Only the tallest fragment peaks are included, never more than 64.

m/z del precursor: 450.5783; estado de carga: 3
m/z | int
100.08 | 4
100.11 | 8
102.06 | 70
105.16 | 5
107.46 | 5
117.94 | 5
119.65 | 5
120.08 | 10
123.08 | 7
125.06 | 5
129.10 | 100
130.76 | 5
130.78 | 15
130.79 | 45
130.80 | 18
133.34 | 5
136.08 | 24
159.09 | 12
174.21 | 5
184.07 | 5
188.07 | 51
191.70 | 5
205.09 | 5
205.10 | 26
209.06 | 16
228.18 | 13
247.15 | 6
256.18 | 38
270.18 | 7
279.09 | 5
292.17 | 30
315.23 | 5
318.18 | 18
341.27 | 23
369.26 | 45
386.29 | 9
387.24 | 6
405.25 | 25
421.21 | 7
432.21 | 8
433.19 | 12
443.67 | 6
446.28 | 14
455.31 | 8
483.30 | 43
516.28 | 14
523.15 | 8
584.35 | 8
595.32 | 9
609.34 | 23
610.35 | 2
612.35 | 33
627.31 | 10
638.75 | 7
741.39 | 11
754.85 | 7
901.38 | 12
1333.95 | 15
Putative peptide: RVINEEYKIW (confidence 99%)
PTMs: none | Formula: C63H96N16O17 | Calculated mass: 1348.7139 Da | Error: -0.6 ppm | Backbone bonds with an ion: 8 of 9 | Precursor neutral mass: 1348.713 Da | Stretches of unproven order: R1-V2
Peak labels:
- y1, 205.10
- y2, 318.18
- y3, 446.28
- y4, 609.34
- b2, 256.18
- b3, 369.26
- b4, 483.30
- b5, 612.35
- b6, 741.39
- b2-NH3^2, 120.08
- b5-NH3, 595.32
- a2, 228.18
- a3, 341.27
- a4, 455.31
- a5, 584.35
- internal YKI, 405.25
- immonium E, 102.06
- immonium Y, 136.08
- immonium W, 159.09

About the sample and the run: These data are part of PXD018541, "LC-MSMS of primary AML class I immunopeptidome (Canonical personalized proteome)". The origin of the sample is Homo sapiens. The study sought tumor-specific antigens for an anti-leukemia vaccine by deep profiling of MHC class I-presented peptides from primary acute myeloid leukemia samples of 19 patients. Immunopeptidomes were searched against personalized canonical proteomes derived from each patient's RNA sequencing. One patient sample was expanded as a xenograft tumor in immunodeficient mice. Sample details: material: leukemic blasts; clinical group: acute myeloid leukemia; extract: MHC class I peptides. A protease was not used on the sample before the peptides were measured. Instrument for these spectra: Q Exactive HF.